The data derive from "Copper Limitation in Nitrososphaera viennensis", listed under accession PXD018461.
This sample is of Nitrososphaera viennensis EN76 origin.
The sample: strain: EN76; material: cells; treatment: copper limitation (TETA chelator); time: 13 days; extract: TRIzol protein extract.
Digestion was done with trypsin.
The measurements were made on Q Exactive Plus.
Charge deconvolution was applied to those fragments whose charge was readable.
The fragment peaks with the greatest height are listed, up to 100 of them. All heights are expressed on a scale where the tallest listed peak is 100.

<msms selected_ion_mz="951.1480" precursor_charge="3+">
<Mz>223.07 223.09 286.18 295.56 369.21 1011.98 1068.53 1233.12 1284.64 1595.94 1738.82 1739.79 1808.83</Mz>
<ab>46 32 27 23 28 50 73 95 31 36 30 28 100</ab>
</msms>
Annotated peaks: 1808.83 [y15]; 1011.98 [y17++ +TI]; 1068.53 [y18++ +L]; 1233.12 [y21++ +SEL]; 286.18 [b3 +AIT]; 369.21 [b4-H2O]
Suggested sequence: AITTSELLTIAGEVMHNSQFEERFK, 0.60